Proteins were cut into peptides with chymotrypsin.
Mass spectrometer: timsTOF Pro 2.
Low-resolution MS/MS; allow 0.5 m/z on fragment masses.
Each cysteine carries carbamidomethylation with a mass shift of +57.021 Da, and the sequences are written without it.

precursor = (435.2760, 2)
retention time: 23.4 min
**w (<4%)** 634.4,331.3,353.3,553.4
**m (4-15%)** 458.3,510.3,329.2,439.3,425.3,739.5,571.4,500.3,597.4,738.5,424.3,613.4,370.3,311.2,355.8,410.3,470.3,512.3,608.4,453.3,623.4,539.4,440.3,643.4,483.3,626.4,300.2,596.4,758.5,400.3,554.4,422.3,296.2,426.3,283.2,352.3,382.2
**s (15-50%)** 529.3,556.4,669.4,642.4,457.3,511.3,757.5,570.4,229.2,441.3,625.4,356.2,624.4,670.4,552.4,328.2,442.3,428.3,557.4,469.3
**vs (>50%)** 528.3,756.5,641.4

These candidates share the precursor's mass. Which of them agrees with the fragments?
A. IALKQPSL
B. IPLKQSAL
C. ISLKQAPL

Pick C, ISLKQAPL. Matched ions (b and y): 4 for A, 2 for B and 10 for C.

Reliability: secure, 99%
Annotated peaks: y2 (229.2); y3-NH3 (283.2); b3-H2O (296.2); y3 (300.2); y4-H2O (410.3); b4-H2O (424.3); b4-NH3 (425.3); y4 (428.3); y5-NH3 (539.4); b5-H2O (552.4); y5 (556.4); y5 isotope (557.4); b5 (570.4); b5 isotope (571.4); a6 (613.4); b6-H2O (623.4); b6-NH3 (624.4); b6 (641.4); b6 isotope (642.4); y6 (669.4); y6 isotope (670.4); b7 (738.5); y7-NH3 (739.5); y7 (756.5); y7 isotope (757.5)